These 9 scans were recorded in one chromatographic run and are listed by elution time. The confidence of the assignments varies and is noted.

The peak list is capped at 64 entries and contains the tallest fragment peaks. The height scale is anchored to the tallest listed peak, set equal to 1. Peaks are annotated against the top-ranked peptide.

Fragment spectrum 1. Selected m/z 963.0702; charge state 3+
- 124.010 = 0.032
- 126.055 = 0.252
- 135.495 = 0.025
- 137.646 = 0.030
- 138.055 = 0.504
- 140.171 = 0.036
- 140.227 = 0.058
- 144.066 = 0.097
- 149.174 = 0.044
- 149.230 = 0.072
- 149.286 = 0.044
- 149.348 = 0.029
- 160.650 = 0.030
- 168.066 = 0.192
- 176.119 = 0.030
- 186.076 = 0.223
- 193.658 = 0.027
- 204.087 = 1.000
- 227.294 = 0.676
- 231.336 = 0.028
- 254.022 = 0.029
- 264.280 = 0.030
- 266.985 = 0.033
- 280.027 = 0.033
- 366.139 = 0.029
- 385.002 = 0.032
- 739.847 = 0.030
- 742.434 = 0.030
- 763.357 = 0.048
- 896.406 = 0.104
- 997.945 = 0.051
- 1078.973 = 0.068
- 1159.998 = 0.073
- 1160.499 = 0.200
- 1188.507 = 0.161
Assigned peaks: nothing assigned
Candidates, best first: no reliable match

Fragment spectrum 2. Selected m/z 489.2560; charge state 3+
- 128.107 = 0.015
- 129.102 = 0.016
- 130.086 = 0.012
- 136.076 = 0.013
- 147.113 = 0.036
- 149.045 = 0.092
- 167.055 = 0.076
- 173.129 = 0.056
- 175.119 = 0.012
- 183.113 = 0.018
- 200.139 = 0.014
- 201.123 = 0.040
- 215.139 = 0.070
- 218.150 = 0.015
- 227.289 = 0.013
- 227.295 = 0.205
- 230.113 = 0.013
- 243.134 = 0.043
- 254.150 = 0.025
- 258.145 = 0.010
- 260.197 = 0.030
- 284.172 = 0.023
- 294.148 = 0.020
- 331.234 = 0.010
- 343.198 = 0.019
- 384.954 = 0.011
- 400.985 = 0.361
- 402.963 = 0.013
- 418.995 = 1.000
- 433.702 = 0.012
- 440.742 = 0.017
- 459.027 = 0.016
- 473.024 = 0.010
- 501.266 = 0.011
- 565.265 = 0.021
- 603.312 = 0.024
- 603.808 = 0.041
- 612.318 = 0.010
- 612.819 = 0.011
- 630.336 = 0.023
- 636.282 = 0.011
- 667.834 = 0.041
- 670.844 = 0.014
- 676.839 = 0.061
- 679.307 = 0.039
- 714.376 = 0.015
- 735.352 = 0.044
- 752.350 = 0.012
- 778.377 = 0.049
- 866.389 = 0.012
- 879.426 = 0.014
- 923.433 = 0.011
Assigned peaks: y(1)-H2O+ at 129.102, y(1)-NH3+ at 130.086, y(1)+ at 147.113, a(2)+ at 215.139, b(2)+ at 243.134, y(2)+ at 284.172, a(3)+ at 343.198, y(7)++ at 440.742, y(10)-H2O++ at 603.312, y(10)-NH3++ at 603.808, y(10)++ at 612.318, y(10)++ isotope at 612.819, y(5)+ at 630.336, y(11)-H2O++ at 667.834, y(11)++ at 676.839
Candidates, best first:
1. IEQSQHLFQAHK: probable
Calculated mass: 1464.7474 Da; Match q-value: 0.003

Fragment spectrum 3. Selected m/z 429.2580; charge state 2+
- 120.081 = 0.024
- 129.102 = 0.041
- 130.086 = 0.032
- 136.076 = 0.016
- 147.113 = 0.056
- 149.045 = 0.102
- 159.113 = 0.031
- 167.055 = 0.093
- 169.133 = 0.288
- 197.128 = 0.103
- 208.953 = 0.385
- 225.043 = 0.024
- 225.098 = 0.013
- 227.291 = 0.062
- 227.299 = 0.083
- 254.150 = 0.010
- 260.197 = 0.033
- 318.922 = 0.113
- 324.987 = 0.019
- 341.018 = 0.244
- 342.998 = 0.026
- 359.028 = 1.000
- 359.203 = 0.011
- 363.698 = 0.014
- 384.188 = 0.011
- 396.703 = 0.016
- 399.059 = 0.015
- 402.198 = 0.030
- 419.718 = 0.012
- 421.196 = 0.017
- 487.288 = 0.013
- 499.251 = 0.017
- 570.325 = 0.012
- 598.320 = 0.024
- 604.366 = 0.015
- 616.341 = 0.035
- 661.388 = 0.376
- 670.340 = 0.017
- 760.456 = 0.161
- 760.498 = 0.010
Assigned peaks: y(1)-H2O+ at 129.102, y(1)-NH3+ at 130.086, y(1)+ at 147.113, a(2)+ at 169.133, b(2)+ at 197.128, b(3)+ at 254.150, y(2)+ at 260.197, b(6)+ at 499.251, a(7)+ at 570.325, b(7)+ at 598.320, y(6)+ at 604.366, y(7)+ at 661.388, y(8)+ at 760.456
Candidates, best first:
1. PVGSTGVIK: probable
Calculated mass: 856.5018 Da

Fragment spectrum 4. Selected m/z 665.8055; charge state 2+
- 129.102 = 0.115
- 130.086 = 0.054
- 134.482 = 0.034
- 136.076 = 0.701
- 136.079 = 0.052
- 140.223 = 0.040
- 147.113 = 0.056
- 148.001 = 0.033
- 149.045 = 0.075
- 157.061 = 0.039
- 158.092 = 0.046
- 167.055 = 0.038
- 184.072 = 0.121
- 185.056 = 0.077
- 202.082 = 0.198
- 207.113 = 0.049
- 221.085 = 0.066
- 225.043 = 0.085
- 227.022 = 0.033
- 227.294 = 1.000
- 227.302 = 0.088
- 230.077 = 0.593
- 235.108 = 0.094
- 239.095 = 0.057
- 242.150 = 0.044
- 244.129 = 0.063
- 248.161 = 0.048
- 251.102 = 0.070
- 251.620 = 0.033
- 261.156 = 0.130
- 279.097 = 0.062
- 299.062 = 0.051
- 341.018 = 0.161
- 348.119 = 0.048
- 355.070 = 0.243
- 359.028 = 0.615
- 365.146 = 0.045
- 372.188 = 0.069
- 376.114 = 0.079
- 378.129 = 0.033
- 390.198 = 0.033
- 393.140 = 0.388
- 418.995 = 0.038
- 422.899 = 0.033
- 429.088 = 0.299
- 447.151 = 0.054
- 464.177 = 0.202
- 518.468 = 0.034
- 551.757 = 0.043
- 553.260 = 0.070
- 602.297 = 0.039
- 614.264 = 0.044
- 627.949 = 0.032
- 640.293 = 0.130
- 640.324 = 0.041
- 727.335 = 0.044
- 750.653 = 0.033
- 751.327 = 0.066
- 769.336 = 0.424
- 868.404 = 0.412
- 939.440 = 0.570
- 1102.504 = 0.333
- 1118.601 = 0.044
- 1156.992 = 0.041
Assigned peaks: nothing assigned
Candidates, best first: no peptide assigned

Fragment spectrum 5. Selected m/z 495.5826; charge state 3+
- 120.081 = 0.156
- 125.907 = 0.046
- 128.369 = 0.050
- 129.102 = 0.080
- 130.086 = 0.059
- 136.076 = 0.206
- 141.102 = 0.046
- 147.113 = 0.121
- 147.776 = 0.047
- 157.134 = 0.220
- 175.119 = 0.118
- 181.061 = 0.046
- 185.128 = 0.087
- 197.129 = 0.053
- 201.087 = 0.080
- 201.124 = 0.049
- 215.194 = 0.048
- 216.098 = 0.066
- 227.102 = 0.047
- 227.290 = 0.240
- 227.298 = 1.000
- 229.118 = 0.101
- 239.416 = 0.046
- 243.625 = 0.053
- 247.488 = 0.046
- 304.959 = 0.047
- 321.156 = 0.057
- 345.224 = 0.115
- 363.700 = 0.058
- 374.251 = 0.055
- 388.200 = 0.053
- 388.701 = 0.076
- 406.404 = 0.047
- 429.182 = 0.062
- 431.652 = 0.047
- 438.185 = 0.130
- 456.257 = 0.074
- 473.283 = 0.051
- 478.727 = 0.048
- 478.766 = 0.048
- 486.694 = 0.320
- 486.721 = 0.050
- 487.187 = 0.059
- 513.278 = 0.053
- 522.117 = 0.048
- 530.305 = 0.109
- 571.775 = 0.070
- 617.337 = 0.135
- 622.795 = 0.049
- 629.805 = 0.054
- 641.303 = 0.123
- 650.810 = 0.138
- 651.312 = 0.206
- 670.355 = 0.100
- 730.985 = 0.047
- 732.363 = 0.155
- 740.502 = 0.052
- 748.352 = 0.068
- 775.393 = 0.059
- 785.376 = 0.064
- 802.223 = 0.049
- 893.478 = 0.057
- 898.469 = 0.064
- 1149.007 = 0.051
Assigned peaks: a(2)+ at 157.134, y(1)+ at 175.119, b(2)+ at 185.128, y(10)++ at 571.775, y(12)++ at 650.810, y(12)++ isotope at 651.312, y(8)+ at 898.469
Candidates, best first:
1. AIGTDEDLAHSSIR: likely

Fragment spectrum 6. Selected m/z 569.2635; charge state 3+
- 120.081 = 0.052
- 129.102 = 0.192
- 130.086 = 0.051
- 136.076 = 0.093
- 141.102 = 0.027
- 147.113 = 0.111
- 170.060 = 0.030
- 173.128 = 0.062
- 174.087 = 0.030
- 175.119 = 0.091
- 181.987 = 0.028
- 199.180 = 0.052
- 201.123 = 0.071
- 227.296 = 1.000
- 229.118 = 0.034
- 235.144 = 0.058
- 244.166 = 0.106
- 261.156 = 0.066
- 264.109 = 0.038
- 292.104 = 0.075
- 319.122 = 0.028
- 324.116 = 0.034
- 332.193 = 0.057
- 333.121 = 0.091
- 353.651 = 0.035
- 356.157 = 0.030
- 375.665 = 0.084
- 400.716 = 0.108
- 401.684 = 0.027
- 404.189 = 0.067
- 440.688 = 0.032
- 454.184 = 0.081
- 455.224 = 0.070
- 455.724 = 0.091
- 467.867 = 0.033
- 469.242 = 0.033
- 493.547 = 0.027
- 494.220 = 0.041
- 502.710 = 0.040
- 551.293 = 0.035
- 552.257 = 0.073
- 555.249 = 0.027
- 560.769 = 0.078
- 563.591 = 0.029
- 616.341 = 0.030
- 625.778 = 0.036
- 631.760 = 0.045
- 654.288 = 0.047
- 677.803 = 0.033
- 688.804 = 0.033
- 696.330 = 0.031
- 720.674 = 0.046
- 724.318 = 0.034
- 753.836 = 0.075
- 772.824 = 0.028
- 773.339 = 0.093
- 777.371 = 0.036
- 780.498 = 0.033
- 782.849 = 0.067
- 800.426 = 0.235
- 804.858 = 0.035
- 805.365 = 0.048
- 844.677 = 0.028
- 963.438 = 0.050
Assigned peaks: nothing assigned
Candidates, best first: unidentified

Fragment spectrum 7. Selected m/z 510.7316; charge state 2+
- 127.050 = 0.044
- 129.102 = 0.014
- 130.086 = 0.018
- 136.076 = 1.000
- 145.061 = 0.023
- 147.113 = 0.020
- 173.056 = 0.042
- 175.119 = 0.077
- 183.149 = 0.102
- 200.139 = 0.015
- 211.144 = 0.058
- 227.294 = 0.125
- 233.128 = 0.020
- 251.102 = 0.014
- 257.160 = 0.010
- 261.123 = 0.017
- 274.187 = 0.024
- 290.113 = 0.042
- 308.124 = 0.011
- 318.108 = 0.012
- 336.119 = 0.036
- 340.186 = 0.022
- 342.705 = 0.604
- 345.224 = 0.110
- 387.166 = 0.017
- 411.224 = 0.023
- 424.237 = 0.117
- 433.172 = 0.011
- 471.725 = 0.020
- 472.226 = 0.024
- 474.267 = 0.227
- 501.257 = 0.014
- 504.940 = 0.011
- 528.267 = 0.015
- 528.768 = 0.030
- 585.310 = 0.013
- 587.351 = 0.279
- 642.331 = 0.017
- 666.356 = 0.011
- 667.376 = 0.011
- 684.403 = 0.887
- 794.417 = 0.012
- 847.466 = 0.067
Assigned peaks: nothing assigned
Candidates, best first: unidentified
Seems to contain ions of: GDYPLEAVR (2+, m/z 510.26): b(2)+ at 173.056, y(1)+ at 175.119, y(2)+ at 274.187, b(3)+ at 336.119, y(3)+ at 345.224, b(4)+ at 433.172, y(4)+ at 474.267, y(5)+ at 587.351, y(6)+ at 684.403, y(7)+ at 847.466

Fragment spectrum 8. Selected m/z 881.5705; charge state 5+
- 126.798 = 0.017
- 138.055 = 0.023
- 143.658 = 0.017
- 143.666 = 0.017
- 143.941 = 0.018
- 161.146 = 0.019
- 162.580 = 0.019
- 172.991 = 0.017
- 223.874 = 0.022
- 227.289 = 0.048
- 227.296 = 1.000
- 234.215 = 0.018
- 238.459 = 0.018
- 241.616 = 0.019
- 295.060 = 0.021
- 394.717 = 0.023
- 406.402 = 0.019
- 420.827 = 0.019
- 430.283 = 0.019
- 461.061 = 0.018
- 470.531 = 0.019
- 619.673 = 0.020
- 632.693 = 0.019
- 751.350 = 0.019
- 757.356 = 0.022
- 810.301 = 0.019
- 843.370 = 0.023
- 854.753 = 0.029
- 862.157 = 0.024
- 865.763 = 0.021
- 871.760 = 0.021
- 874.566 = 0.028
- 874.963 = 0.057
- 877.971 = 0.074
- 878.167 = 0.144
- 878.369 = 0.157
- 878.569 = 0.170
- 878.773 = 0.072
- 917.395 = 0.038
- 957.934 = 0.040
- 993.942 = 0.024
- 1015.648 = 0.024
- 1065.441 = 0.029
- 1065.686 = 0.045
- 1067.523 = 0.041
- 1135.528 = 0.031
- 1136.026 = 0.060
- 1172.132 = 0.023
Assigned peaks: nothing assigned
Candidates, best first: no confident match

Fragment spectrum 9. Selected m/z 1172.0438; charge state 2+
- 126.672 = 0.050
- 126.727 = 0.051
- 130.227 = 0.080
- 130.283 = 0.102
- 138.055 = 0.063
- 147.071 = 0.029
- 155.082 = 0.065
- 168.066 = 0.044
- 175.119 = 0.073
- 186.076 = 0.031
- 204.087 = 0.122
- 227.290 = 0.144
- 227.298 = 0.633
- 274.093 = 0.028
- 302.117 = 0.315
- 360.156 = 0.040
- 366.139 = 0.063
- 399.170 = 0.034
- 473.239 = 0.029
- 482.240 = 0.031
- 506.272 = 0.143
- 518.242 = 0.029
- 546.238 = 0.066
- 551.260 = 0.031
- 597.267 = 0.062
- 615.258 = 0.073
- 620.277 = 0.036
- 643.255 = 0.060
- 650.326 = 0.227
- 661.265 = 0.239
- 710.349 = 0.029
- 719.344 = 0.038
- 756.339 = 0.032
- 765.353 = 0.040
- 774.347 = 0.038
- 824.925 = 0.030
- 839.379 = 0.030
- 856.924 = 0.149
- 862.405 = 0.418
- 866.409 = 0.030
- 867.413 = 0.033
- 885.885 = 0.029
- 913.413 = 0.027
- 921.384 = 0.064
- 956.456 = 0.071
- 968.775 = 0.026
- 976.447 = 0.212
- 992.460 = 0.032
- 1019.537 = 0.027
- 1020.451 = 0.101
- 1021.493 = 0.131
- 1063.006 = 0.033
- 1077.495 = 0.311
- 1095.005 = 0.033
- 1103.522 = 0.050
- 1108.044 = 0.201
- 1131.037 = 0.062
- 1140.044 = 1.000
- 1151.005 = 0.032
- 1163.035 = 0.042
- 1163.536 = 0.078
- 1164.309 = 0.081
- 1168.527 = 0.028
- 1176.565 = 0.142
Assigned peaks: nothing assigned
Candidates, best first: unidentified

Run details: The sample analysed here came from Homo sapiens. Tissue was pulverised and extracted in RIPA buffer. EVs were isolated by collagenase digestion, size exclusion chromatography and density gradient ultracentrifugation. Digestion used the PreOmics iST kit (Lys-C/trypsin). Label-free LC-MS/MS was run on an Orbitrap Exploris 480. enzyme=trypsin. Instrument: Orbitrap Exploris 480 (fragmentation by HCD).